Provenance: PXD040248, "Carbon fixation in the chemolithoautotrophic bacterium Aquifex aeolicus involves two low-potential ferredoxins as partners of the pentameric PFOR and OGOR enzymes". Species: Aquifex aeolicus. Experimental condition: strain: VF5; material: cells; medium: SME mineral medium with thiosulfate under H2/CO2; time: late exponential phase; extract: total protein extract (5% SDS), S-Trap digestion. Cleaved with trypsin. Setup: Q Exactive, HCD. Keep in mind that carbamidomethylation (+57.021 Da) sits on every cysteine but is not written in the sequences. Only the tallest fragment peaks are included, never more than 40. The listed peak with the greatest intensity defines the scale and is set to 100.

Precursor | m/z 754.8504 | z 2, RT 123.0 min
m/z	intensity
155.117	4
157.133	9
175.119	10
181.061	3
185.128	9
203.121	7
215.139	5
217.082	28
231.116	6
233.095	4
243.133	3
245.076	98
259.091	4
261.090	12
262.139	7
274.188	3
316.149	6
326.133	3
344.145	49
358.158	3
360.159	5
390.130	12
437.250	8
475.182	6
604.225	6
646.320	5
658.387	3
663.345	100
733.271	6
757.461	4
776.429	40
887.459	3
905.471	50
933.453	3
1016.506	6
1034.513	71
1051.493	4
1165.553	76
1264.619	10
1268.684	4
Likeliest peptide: DEVMEELPEYVR (prob. 99%)
Formula: C65H101N15O24S | Theoretical neutral mass: 1507.6865 Da | Intensity explained: 92% | Protein match: Lon protease (lon, O66605) | Residues: 755-766 | Protein's organism: Aquifex aeolicus | Precursor neutral mass: 1507.686 Da | Order not fixed by the main ion series: D1-E2, P8-E9
Fragment ions: y1 (175.119), internal-VM-CO (203.121), internal-EL-CO (215.139), a2 (217.082), internal-VM (231.116), internal-ME-CO (233.095), internal-EL (243.133), b2 (245.076), internal-EE (259.091), internal-ME (261.090), y2 (274.188), a3 (316.149), b3-H2O (326.133), b3 (344.145), internal-EVM (360.159), internal-MEE (390.130), y3 (437.250), b4 (475.182), b5 (604.225), y5-NH3 (646.320), y5 (663.345), b6 (733.271), y6 (776.429), y7-H2O (887.459), y7 (905.471), y8-H2O (1016.506), y8 (1034.513), y9 (1165.553), y10 (1264.619)